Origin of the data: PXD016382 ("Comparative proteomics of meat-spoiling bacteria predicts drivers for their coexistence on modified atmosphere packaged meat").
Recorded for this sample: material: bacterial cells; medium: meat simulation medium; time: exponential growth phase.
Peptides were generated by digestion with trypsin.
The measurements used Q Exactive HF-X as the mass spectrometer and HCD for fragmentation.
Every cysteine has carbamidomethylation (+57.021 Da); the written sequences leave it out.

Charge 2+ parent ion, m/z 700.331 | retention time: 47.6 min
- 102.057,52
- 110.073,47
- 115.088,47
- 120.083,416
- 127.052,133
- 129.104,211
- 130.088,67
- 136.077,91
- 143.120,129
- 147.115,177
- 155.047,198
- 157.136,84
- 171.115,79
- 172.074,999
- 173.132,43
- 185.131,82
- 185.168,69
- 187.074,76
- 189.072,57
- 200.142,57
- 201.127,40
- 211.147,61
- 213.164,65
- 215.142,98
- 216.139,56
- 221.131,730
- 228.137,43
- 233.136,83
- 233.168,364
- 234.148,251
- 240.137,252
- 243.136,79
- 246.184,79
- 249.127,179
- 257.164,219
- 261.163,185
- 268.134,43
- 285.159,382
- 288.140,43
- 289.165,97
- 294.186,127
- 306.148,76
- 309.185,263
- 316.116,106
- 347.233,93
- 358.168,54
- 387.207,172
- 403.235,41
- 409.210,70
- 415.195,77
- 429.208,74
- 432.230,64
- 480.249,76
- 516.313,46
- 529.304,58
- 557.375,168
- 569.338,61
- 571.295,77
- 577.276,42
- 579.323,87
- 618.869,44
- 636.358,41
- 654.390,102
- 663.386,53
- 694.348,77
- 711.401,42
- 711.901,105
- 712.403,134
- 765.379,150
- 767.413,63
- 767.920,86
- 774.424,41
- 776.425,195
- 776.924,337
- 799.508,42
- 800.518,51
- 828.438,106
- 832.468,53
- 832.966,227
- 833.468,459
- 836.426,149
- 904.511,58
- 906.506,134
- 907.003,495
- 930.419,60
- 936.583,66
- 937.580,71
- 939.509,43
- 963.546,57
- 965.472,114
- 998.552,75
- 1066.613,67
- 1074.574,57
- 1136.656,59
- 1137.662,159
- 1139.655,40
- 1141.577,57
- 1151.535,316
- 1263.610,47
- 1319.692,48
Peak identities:
- 147.115: y1
- 294.186: y2
- 409.210: y3
- 480.249: y4
- 579.323: y5
- 694.348: y6
- 765.379: y7
- 836.426: y8
- 965.472: y9
- 1151.535: y11
- 249.127: b2
- 306.148: b3
- 129.104: y1-H2O
- 130.088: y1-NH3
- 288.140: b3-H2O
- 221.131: a2
- 316.116: int. GEE
- 102.057: imm. E
- 120.083: imm. F
Matches: {"TFGEEAADVADFK": 0.99}
Calculated monoisotopic mass: 1398.6303 Da | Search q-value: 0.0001 | From protein: ABC transporter transmembrane domain-containing protein (RAK27_05750, A0AAW9K1C0) | Protein's organism: Carnobacterium maltaromaticum | Precursor neutral mass: 1398.647 Da
Probable second peptide in the scan: GNIFIEDAVAEHNKPLISK, 3+, precursor 699.05. Ions: b2 172.074, y2 234.148, b3 285.159, y3 347.233, b4 432.230, y5 557.375, y7 799.508, y10 1136.656